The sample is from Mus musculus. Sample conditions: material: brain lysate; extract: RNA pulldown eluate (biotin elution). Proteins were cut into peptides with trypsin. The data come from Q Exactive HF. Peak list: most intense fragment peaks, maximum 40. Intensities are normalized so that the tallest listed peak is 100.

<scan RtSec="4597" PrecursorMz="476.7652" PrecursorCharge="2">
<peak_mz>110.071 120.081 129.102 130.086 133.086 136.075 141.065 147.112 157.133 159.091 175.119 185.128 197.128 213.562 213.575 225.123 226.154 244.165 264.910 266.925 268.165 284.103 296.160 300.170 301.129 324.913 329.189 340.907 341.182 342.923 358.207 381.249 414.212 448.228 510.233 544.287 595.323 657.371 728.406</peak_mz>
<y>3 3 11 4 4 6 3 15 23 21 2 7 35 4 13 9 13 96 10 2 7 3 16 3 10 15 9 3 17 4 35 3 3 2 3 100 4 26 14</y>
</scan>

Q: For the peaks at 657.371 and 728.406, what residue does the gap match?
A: Gap 71.035: alanine (A), residue mass 71.037.

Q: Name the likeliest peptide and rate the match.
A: [Gln->pyro-Glu]-QLALWNPK - 99%

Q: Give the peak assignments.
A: y1-H2O = 129.102 | y1-NH3 = 130.086 | y1 = 147.112 | internal LA-CO = 157.133 | imm W = 159.091 | internal LA = 185.128 | a2 = 197.128 | b2 = 225.123 | y2-H2O = 226.154 | y2 = 244.165 | a3 = 268.165 | b3 = 296.160 | internal LW = 300.170 | internal WN = 301.129 | y5^2 = 329.189 | y3-NH3 = 341.182 | y3 = 358.207 | internal LWN = 414.212 | y4 = 544.287 | b5 = 595.323 | y5 = 657.371 | y6 = 728.406

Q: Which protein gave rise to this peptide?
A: Coronin-1C (Coro1c, Q9WUM4), residues 244 to 251.

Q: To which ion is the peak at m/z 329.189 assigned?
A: m/z 329.189 represents y5^2, namely the last 5 residues (LWNPK), charge 2+.

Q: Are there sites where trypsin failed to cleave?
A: Missed sites: 0.

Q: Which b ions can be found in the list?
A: b2, b3 and b5.